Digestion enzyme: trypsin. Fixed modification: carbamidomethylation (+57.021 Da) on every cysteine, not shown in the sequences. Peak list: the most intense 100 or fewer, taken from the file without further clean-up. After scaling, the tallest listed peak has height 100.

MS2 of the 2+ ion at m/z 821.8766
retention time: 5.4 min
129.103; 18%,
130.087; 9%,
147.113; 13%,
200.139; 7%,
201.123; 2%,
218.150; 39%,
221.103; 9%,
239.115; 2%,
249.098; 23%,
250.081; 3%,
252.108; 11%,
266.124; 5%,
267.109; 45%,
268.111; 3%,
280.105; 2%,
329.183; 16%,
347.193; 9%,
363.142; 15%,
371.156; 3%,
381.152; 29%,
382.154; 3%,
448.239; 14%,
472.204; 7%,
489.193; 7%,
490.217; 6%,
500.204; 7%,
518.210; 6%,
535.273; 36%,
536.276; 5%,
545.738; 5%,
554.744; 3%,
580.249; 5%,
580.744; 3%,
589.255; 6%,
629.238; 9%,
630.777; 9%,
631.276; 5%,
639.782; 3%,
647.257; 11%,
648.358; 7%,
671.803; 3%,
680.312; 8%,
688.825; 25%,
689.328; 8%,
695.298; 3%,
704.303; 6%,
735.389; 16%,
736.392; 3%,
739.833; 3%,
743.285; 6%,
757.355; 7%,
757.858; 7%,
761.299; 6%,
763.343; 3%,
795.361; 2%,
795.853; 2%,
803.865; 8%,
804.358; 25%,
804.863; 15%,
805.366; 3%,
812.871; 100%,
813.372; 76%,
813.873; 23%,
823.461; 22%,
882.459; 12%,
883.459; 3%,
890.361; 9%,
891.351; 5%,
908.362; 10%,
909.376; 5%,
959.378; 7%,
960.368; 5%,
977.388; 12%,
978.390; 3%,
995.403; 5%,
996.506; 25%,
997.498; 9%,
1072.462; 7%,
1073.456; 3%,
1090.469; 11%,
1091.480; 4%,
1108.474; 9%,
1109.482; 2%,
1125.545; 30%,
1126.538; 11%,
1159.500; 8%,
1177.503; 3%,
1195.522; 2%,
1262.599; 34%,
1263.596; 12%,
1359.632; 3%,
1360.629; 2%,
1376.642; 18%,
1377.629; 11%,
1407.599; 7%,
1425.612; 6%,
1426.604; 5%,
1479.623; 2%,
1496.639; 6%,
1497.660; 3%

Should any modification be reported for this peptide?
No, none.

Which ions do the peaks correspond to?
y1+ +K = 147.11, y2+ +A = 218.15, y3+ +E = 347.19, y4+ +T = 448.24, y5+ +S = 535.27, y6+ +I = 648.36, y7+ +S = 735.39, y8+ +F = 882.46, y9+ +N = 996.51, y10+ +E = 1125.55, y11+ +H = 1262.60, y12+ +N = 1376.64, y12++ = 688.83, y13++ +H = 757.36, b2+ +EH = 267.11, b3+ +N = 381.15, b4+ +H = 518.21, b5+ +E = 647.26, b6+ +N = 761.30, b7+ +F = 908.36, b8+ +S = 995.40, b9+ +I = 1108.47, b9++ = 554.74, b10+ +S = 1195.52, b12+ +TE = 1425.61, b13+ +A = 1496.64, y1-H2O+ = 129.10, y1-NH3+ = 130.09, y2-H2O+ = 200.14, y2-NH3+ = 201.12, y3-H2O+ = 329.18, y12-NH3+ = 1359.63, y12-NH3++ = 680.31, b2-H2O+ = 249.10, b3-H2O+ = 363.14, b4-H2O+ = 500.20, b5-H2O+ = 629.24, b6-H2O+ = 743.29, b7-H2O+ = 890.36, b7-NH3+ = 891.35, b8-H2O+ = 977.39, b8-H2O++ = 489.19, b9-H2O+ = 1090.47, b9-H2O++ = 545.74, b10-H2O+ = 1177.50, b10-H2O++ = 589.26, b11-H2O++ = 639.78, b12-H2O+ = 1407.60, b12-H2O++ = 704.30, b13-NH3+ = 1479.62, a2+ = 239.12, a4+ = 490.22, precursor-H2O++ = 812.87, internal HN = 252.11, b2+ iso1 = 268.11, b3+ iso1 = 382.15, y5+ iso1 = 536.28, y12++ iso1 = 689.33, y7+ iso1 = 736.39, y13++ iso1 = 757.86, precursor-H2O++ iso1 = 813.37, precursor-H2O++ iso2 = 813.87, y8+ iso1 = 883.46, b8-H2O+ iso1 = 978.39, b9-H2O+ iso1 = 1091.48, b9+ iso1 = 1109.48, y10+ iso1 = 1126.54, y11+ iso1 = 1263.60, y12-NH3+ iso1 = 1360.63, b12+ iso1 = 1426.60

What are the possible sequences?
- EHNHENFSISTEAK (99%)

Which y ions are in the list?
y1, y2, y3, y4, y5, y6, y7, y8, y9, y10, y11, y12 and y13.

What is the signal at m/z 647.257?
m/z 647.257 represents b5+, namely the first 5 residues (EHNHE), charge 1+.

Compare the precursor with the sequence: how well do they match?
The expected m/z is 821.8764, making the error +0.2 ppm.